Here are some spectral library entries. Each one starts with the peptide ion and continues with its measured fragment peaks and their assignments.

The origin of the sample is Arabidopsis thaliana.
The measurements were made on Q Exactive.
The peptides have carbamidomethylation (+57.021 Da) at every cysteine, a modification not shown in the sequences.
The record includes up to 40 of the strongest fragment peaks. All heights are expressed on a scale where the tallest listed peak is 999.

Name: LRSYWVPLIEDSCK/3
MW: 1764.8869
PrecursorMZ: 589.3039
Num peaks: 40
129.1019 210 y1-H2O
130.0651 355
131.0812 111
134.9930 240
136.0757 191 immonium Y
147.1126 151 y1
159.0914 287 immonium W
178.0528 373
183.1488 629 int(PL-CO)
185.1287 95
203.0194 130
210.0247 150
211.1436 491 int(PL)
305.9713 731
307.1439 179 y2
339.6890 168
353.6862 82 b5²⁺
383.0036 115
389.2234 76
394.1745 247 y3
430.9826 166
451.7466 80 b7²⁺
481.2340 366 y8²⁺
509.2020 266 y4
520.2863 236 b4
620.2333 102 y5-H2O
638.2438 544 y5
648.3871 94
676.3759 148
678.3713 285 a5
689.3403 77 b5-NH3
706.3660 999 b5
751.3264 748 y6
777.4393 636 a6
805.4336 899 b6
864.4112 315 y7
873.4738 79
918.5300 110
961.4642 708 y8
1015.5692 120 b8
Match confidence: 99%

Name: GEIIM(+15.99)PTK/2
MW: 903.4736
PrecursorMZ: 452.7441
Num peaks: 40
68.1346 49
68.1386 48
70.0658 51 immonium P
71.0861 32
84.0448 37 immonium E-H2O
84.0812 74 immonium K-NH3
86.0967 999 immonium L/I
96.0445 37
102.0550 110 immonium E
124.0392 69
129.1019 91 y1-H2O
130.0863 48 y1-NH3
141.0654 307
147.1125 102 y1
159.0760 521 a2
173.1283 52
177.0437 38
180.1014 53
187.0709 481 b2
199.1076 38 int(PT)
199.1801 113 int(II-CO)
204.0079 45
210.0247 296
222.0176 61
223.0488 56
227.1759 45 int(II)
248.1606 48 y2
261.1268 35 int(IM(+15.99))
300.1555 89 b3
303.1720 43 y5²⁺
327.2023 55 y3-H2O
345.2122 554 y3
359.7112 45 y6²⁺
374.2109 68 int(IIM(+15.99))
428.2491 106 y4-CH4SO
492.2473 250 y4
541.3334 86 y5-CH4SO
605.3306 300 y5
654.4172 178 y6-CH4SO
718.4159 132 y6
Match confidence: 99%